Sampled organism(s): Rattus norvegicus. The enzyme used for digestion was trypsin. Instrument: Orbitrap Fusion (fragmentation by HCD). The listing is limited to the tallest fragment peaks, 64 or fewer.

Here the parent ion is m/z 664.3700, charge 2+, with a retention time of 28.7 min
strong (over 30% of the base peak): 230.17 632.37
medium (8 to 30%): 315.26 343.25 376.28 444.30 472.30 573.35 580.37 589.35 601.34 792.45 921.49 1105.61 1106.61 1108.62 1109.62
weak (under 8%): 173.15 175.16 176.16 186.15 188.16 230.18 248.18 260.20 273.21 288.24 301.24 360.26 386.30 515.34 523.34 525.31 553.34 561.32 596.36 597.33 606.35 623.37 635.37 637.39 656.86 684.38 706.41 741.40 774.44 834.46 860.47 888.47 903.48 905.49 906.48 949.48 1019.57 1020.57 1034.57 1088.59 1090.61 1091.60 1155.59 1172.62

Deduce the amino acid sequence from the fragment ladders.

The 2+ precursor at m/z 664.3700 corresponds to a neutral mass of 1326.725 Da.

The y ions, taken from the C-terminus, build up from water plus a proton (19.018):
y1 376.28: +357.26 = K(+229.16)
y2 523.34: +147.06 = F
y3 580.37: +57.03 = G
Going from the last y ion to the whole peptide (MH+): 747.36 = a stretch of undetermined residues

b ions, from the N-terminus, starting at a proton (1.007):
b1 343.25: +342.24 = L/I with the terminal +229.16
b2 472.30: +129.05 = E
b3 601.34: +129.04 = E

Between the cleavages of b 601.34 and y 580.37, by the precursor mass: 147.03 = M(+15.99)

The peptide [TMT6plex]-LEEM[Oxidation]GFK[TMT6plex] is the match, with a theoretical mass of 1326.726 Da. The masses do not tell L from I, so that choice is not read from the ladders.

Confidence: 90%
Other possibilities: [TMT6plex]-IEEM[Oxidation]GFK[TMT6plex] - 5%
Labelled peaks under the best match: 632.37 is parent-CH4SO++, 230.17 is cleaved tag, 472.30 is b2+, 601.34 is b3+, 573.35 is a3+, 343.25 is b1+, 580.37 is y3+, 921.49 is y6-CH4SO+, 315.26 is a1+, 376.28 is y1+, 444.30 is a2+, 792.45 is y5-CH4SO+, 741.40 is b5-CH4SO+, 684.38 is b4-CH4SO+, 888.47 is b6-CH4SO+, 523.34 is y2+